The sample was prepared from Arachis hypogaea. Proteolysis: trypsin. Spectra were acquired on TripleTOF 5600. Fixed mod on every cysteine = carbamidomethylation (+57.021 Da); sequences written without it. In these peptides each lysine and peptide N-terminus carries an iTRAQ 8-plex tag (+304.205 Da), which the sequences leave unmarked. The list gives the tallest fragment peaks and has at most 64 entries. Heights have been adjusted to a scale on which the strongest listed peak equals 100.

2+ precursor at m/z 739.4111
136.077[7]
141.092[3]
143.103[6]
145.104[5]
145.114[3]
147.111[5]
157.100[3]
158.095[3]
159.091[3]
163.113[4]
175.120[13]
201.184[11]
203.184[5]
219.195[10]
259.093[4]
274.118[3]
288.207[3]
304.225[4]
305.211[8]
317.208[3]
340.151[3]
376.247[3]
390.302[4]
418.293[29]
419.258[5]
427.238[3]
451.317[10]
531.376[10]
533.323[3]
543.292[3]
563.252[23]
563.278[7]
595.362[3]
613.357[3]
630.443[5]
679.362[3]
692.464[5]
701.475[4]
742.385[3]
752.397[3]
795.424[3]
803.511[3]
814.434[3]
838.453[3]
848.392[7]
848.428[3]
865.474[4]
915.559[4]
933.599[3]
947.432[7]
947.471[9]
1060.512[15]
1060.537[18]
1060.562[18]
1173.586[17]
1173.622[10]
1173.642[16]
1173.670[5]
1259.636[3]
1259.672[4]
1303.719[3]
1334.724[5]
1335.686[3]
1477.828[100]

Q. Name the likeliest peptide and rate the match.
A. IIVAVDSWDR (high, 99%)

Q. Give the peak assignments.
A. 158.10 [y1-NH3] | 159.09 [imm. W] | 175.12 [y1] | 305.21 [whole tag] | 390.30 [a1] | 418.29 [b1] | 531.38 [b2] | 563.25 [y4] | 630.44 [b3] | 701.48 [b4] | 848.39 [y7] | 915.56 [b6] | 947.47 [y8] | 1060.54 [y9] | 1303.72 [b9] | 1477.83 [p]